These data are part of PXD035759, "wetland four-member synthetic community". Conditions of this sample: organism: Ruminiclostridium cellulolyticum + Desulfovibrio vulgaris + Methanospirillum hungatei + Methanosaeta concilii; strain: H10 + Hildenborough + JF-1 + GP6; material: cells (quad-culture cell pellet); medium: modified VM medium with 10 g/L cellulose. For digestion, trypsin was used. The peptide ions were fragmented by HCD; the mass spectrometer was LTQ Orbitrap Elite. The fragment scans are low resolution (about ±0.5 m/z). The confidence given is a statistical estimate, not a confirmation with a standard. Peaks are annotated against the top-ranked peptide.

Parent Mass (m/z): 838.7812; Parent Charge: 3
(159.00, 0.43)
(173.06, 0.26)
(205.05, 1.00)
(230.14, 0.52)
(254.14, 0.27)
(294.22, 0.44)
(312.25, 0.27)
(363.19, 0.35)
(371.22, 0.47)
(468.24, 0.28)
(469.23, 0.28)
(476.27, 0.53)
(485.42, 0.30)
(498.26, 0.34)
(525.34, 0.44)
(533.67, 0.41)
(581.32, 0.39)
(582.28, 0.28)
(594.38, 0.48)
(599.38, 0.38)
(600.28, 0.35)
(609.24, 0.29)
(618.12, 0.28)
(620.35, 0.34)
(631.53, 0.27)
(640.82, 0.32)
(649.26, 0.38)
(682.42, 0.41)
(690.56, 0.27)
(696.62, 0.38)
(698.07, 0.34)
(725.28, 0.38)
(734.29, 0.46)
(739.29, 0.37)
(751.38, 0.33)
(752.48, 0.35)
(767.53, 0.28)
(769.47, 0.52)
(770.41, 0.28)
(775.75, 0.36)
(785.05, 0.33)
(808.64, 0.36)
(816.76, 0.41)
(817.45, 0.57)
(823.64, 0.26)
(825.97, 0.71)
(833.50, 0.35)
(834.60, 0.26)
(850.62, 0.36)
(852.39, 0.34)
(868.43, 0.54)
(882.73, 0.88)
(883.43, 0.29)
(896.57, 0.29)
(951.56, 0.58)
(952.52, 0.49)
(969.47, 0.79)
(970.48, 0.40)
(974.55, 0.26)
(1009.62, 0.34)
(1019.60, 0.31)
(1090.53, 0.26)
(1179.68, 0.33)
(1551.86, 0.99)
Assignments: 205.05 (y2 +AD), 363.19 (y4 +SA), 620.35 (y7 +SAV), 371.22 (b4), 599.38 (b6 +NN), 769.47 (b8 +GI), 868.43 (b9 +V), 969.47 (b10 +T), 1179.68 (b12 +PL), 640.82 (b13^2+ +T), 734.29 (b15^2+ +EG), 254.14 (b3-18), 468.24 (b5-17), 581.32 (b6-18), 751.38 (b8-18), 825.97 (b17-18^2+), 485.42 (b10^2+ or b5), 770.41 (b8 isotope), 970.48 (b10 isotope)
Assignment: VATVNNGIVTPLTEGTTIISAVSAAD (0.90)
PTMs: none; Formula: C108H184N28O40; Monoisotopic mass: 2513.3225 Da; Intensity explained: 33%; Backbone bonds with an ion: 11 of 25; From protein: S-layer domain protein (Ccel_2364, B8I5G1); Neutral mass: 2513.322 Da; Stretches of unproven order: V1-V4, G7-I8, P11-L12, E14-G15, T16-I19, S20-V22, S23-A24, A25-D26